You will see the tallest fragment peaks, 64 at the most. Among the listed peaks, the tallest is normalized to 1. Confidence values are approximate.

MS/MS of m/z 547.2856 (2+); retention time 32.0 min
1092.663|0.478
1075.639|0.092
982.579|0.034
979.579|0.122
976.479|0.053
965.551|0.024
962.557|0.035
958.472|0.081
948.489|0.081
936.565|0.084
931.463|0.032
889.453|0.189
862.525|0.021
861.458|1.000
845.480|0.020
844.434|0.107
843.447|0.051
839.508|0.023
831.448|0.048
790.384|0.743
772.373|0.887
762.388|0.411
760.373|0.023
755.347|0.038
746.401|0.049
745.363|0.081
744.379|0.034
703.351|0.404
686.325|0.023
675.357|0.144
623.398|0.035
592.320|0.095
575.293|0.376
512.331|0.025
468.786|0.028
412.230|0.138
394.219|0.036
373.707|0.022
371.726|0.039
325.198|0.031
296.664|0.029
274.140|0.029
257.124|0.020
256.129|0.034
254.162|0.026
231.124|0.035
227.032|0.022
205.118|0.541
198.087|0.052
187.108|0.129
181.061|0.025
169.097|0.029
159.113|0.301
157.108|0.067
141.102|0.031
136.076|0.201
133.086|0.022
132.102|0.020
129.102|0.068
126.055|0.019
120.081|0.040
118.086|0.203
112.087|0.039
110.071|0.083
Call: RPASYQSVSV - confident
Modifications: none; Calculated monoisotopic mass: 1092.5564 Da; Mass error: +0.3 ppm; Share of listed intensity explained: 71%; Cleavages seen: 8 of 9; Source protein: Serine racemase (SRR, Q9GZT4); Position in protein: 331-340; Taxon: Homo sapiens; Measured neutral mass: 1092.557 Da
Ions assigned: 112.087 imm R-NH3 | 118.086 y1 | 136.076 imm Y | 141.102 internal PA-CO | 169.097 internal PA | 187.108 y2-H2O | 205.118 y2 | 254.162 b2 | 256.129 internal PAS | 274.140 internal SVS | 325.198 b3 | 394.219 b4-H2O | 412.230 b4 | 575.293 b5 | 675.357 a6 | 686.325 b6-NH3 | 703.351 b6 | 762.388 a7 | 772.373 b7-H2O | 790.384 b7 | 861.458 a8 | 889.453 b8 | 948.489 a9 | 958.472 b9-H2O | 976.479 b9

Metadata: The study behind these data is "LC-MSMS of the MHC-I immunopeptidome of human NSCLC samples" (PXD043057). Species of origin: Homo sapiens. Experimental condition: material: lung tumor tissue; clinical group: non-small cell lung carcinoma; extract: MHC class I immunoprecipitation (W6/32), eluted peptides. The peptides went into the measurement without being digested by a protease. Acquisition was done on orbitrap.